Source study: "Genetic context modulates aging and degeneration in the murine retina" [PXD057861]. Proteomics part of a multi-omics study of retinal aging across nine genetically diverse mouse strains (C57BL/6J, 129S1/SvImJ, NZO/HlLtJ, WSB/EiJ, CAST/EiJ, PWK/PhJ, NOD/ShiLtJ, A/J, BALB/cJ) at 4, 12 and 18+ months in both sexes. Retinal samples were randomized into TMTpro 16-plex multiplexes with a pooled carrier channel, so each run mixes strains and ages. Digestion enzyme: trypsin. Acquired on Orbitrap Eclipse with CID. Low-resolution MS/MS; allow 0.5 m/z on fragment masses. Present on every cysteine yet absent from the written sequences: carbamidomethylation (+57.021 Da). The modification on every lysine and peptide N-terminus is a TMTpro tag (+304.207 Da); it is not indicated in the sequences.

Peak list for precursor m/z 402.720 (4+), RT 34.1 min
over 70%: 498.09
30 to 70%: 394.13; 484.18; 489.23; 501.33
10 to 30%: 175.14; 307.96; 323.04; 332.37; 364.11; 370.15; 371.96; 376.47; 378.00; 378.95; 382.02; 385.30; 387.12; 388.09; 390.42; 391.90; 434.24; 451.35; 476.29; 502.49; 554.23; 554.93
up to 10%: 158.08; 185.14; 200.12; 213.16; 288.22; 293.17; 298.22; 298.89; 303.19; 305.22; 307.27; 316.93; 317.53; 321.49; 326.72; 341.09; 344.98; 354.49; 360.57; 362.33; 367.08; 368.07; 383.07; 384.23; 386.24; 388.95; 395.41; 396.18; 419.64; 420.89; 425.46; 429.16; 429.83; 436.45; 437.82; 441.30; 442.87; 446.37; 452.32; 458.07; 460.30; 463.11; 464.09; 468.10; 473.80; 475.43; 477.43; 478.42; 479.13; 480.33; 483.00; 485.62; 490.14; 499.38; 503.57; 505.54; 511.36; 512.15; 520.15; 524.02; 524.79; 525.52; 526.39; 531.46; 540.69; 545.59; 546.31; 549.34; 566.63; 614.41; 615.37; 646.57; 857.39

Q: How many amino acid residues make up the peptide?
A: Residues: 11.

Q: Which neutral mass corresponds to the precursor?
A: Result 1606.851 Da; calc: (m/z − 1.00728) × 4.

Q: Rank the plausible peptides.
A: GNHEDHLVNLR - confident, 99%

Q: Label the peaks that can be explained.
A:
175.14 → y(1)
288.22 → y(2)
501.33 → y(4)
614.41 → y(5)
307.96 → y(5)^2+
376.47 → y(6)^2+
434.24 → y(7)^2+
362.33 → b(1)
476.29 → b(2)
371.96 → b(4)^2+
857.39 → b(5)
554.23 → b(7)^2+
370.15 → b(7)^3+
385.30 → y(3)-17
498.09 → b(6)^2+ or y(8)^2+
386.24 → y(3)-17 iso1
502.49 → y(4) iso1
615.37 → y(5) iso1

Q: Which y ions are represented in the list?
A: y1, y2, y4, y5, y6 and y7.

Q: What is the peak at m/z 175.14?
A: The signal at m/z 175.14 corresponds to y(1), namely the last residue (R), charge 1+.